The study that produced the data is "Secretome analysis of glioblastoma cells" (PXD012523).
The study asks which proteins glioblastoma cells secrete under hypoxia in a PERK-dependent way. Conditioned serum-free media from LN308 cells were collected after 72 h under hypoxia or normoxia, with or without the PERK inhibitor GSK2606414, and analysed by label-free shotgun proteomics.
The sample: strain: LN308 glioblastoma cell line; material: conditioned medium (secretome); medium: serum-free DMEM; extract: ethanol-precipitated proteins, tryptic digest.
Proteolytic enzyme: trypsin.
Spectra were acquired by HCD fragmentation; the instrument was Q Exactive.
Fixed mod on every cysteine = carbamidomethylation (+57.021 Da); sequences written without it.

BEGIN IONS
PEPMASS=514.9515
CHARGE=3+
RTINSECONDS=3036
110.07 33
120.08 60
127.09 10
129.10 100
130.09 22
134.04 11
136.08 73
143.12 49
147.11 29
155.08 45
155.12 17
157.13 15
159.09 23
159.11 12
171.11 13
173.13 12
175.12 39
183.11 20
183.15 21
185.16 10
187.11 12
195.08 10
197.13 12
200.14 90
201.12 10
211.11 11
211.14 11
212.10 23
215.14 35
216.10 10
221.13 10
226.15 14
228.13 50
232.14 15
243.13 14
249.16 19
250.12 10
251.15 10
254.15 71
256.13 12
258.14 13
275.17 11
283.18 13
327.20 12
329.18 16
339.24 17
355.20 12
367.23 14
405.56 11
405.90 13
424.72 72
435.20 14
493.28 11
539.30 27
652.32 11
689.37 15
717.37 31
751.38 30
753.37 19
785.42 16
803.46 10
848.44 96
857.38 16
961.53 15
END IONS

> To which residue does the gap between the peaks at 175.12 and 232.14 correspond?
Gap of 57.02 observed, consistent with residue mass 57.02 for glycine (G).

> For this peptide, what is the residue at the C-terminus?
Arginine (R).

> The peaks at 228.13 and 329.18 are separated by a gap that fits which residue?
A gap of 101.05 fits threonine (T), residue mass 101.05.

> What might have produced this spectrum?
1) NITPGVLPPDHAVGR - very strong, 99%

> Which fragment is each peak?
imm H: 110.07
y1+: 175.12
a2+: 200.14
b2-NH3+: 211.11
b2+: 228.13
y2+: 232.14
int(PGV): 254.15
int(TPG): 256.13
b3+: 329.18
int(TPGV): 355.20
int(PGVL): 367.23
y12+++: 405.56
y12+++ M+1: 405.90
y8++: 424.72
y5+: 539.30
y7+: 751.38
y8+: 848.44
y9+: 961.53